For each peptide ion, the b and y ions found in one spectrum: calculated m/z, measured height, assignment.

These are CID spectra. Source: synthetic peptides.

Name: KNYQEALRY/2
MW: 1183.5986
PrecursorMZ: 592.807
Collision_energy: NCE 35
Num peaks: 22
182.08 1 y1
243.15 6 b2
326.18 1 y5++
332.16 1 b5++
338.18 17 y2
367.68 1 b6++
390.21 2 y6++
406.21 6 b3
424.22 1 b7++
451.27 9 y3
502.27 56 b8++
522.30 31 y4
528.76 1 y8++
534.27 4 b4
651.35 35 y5
663.31 7 b5
734.35 5 b6
779.40 43 y6
847.43 7 b7
942.47 64 y7
1003.53 1 b8
1056.51 100 y8

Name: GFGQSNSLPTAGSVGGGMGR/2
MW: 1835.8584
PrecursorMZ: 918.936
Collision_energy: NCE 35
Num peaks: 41
262.12 1 b3
363.18 1 y3
390.18 1 b4
420.20 1 y4
475.23 1 y11++
477.21 2 b5
477.22 2 y5
523.76 1 y12++
534.25 9 y6
580.30 1 y13++
591.25 1 b6
633.31 4 y7
678.28 1 b7
680.84 1 y15++
720.35 4 y8
724.35 1 y16++
777.37 15 y9
788.38 1 y17++
791.37 10 b8
816.89 3 y18++
848.40 6 y10
888.42 1 b9
890.43 1 y19++
949.45 2 y11
989.47 1 b10
1046.50 100 y12
1060.51 4 b11
1117.53 1 b12
1159.59 9 y13
1204.56 1 b13
1246.62 6 y14
1303.63 4 b14
1360.65 5 b15
1360.66 5 y15
1417.67 1 b16
1447.70 4 y16
1474.69 1 b17
1575.75 1 y17
1605.73 1 b18
1632.78 1 y18
1662.75 1 b19

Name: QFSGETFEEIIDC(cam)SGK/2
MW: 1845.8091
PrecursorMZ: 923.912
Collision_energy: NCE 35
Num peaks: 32
276.13 4 b2
291.17 12 y3
363.17 3 b3
420.19 2 b4
451.20 48 y4
461.22 17 y8++
549.23 27 b5
566.22 77 y5
599.28 15 y10++
649.80 23 y11++
650.28 35 b6
679.31 100 y6
714.32 13 y12++
742.83 35 y13++
786.35 25 y14++
792.39 53 y7
797.35 20 b7
859.88 71 y15++
926.39 1 b8
1050.48 39 y9
1055.43 16 b9
1197.55 70 y10
1281.60 20 b11
1298.59 43 y11
1396.63 16 b12
1427.64 23 y12
1484.66 9 y13
1556.66 6 b13
1571.69 25 y14
1643.69 6 b14
1700.71 21 b15
1718.76 15 y15

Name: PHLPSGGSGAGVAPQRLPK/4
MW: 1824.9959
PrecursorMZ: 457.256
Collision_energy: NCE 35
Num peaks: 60
147.11 1 y1
179.13 1 y3++
214.47 1 y5+++
223.13 1 b4++
235.12 8 b2
244.17 1 y2
257.18 1 y4++
266.65 5 b5++
270.50 1 y7+++
295.16 1 b6++
303.53 1 y8+++
321.21 1 y5++
322.53 2 y9+++
323.67 3 b7++
346.21 5 y10+++
348.20 4 b3
365.22 11 y11+++
367.19 9 b8++
369.73 5 y6++
394.23 15 y12+++
395.70 10 b9++
405.25 11 y7++
413.24 10 y13+++
431.21 23 b10++
432.25 8 y14+++
445.26 4 b4
454.79 1 y8++
459.73 1 b11++
461.26 1 y15+++
483.30 100 y9++
493.61 4 y16+++
509.26 3 b12++
513.35 1 y4
518.82 30 y10++
528.29 1 b17+++
531.30 1 y17+++
532.29 7 b5
544.78 1 b13++
547.33 41 y11++
560.64 1 b18+++
576.99 1 y18+++
589.31 5 b6
590.84 11 y12++
593.30 1 b14++
619.35 5 y13++
641.41 1 y5
646.33 4 b7
647.86 5 y14++
657.33 1 b15++
691.38 3 y15++
733.36 4 b8
735.38 1 b16++
738.46 2 y6
739.91 1 y16++
790.38 2 b9
809.50 1 y7
861.42 1 b10
918.44 1 b11
965.59 1 y9
1088.55 1 b13

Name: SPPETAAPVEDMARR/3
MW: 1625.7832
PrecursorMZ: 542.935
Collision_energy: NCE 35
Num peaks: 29
166.11 1 y2++
175.12 1 y1
185.09 4 b2
267.15 1 y4++
282.14 1 b3
324.67 1 y5++
331.22 1 y2
389.19 1 y6++
402.26 1 y3
411.19 1 b4
487.25 1 y8++
512.24 1 b5
522.77 3 y9++
533.30 6 y4
558.28 3 y10++
583.27 1 b6
608.81 7 y11++
648.32 1 y5
654.31 1 b7
673.33 7 y12++
721.86 100 y13++
751.36 1 b8
770.38 1 y14++
777.37 1 y6
876.44 1 y7
973.49 1 y8
979.47 1 b10
1094.50 1 b11
1225.54 1 b12